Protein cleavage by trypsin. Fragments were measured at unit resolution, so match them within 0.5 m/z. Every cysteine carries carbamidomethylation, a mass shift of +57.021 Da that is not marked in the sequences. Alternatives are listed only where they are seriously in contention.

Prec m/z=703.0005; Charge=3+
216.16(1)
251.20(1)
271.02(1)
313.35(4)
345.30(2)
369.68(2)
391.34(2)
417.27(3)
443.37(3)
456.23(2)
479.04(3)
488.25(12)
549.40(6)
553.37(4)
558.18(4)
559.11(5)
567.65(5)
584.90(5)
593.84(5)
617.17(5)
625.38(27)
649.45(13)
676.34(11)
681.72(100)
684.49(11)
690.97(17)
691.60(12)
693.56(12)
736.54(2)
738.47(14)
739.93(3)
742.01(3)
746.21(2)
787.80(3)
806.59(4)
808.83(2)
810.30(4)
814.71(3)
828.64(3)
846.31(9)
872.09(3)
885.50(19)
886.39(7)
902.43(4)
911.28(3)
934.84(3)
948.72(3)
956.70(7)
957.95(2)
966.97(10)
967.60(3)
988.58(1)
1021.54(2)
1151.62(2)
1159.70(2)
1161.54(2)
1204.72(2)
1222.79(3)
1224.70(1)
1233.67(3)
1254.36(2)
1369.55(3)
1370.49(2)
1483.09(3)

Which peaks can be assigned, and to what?
417.27	y3 +LER
488.25	y4 +A
625.38	y5 +H
313.35	y5++
738.47	y6 +I
369.68	y6++
885.50	y7 +F
443.37	y7++
956.70	y8 +A
479.04	y8++
681.72	y12++
1369.55	b12
742.01	b13++ +I
810.30	b14++ +H
846.31	b15++ +A
902.43	b16++ +L
966.97	b17++ +E
676.34	b12-H2O++
886.39	y7 iso1
1370.49	b12 iso1

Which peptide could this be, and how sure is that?
#1 EENRESGM[Oxidation]TTAFIHALER 0.99

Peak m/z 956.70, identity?
What appears at m/z 956.70 is y8, namely the last 8 residues (AFIHALER), charge 1+.